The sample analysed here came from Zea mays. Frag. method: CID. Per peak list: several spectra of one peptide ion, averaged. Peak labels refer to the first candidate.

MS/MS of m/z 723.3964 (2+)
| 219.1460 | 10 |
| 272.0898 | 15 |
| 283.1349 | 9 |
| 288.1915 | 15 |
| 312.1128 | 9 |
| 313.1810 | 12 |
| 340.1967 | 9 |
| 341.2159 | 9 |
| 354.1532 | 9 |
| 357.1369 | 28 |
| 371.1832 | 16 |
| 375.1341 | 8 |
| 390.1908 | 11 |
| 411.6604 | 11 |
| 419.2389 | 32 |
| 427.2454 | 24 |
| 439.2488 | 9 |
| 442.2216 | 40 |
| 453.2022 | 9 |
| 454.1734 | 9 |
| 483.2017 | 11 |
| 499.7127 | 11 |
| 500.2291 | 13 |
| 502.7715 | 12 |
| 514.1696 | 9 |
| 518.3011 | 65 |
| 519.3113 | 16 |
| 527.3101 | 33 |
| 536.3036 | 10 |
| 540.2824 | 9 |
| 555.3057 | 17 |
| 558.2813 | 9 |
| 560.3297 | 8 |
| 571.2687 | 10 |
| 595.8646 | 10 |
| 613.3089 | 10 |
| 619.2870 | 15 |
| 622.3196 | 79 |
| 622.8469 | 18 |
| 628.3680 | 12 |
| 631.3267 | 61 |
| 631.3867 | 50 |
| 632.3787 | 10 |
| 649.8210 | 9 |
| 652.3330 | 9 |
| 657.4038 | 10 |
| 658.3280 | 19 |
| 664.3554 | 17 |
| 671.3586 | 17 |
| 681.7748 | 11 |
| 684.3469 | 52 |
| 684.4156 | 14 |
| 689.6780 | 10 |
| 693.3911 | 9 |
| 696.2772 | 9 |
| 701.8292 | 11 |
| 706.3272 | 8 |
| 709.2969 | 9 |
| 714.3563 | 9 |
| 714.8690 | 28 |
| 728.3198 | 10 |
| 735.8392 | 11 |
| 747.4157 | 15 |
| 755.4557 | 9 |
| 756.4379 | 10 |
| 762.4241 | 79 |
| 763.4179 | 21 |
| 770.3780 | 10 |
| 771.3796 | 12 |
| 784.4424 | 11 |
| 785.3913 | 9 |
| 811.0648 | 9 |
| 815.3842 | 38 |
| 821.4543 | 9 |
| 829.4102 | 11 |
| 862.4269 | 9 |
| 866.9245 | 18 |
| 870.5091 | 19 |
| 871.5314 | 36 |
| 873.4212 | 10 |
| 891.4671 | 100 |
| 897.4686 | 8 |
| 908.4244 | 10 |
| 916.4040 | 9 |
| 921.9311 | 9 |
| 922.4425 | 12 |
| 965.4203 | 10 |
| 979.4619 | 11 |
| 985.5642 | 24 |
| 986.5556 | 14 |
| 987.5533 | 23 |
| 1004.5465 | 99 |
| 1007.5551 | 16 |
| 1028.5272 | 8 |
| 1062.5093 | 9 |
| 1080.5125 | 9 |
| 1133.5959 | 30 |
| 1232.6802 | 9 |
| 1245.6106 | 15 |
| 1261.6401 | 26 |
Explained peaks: 419.2389: y3; 518.3011: y4; 631.3867: y5; 762.4241: y6; 891.4671: y7; 1004.5465: y8; 502.7715: y8++; 1133.5959: y9; 1261.6401: y10; 631.3267: y10++; 313.1810: b3; 442.2216: b4; 555.3057: b5; 684.3469: b6; 815.3842: b7; 622.3196: y10-H2O++; 658.3280: y11-NH3++; 527.3101: a5; 714.8690: precursor-NH3++; 371.1832: internal QEL; 500.2291: internal QELE; 519.3113: y4 iso1; 763.4179: y6 iso1
Proposed peptide: LAQELEMLVMLR (prob. 0.99)
PTMs: none | Formula: C63H112N16O18S2 | Theoretical neutral mass: 1444.7782 Da | Share of listed intensity explained: 51%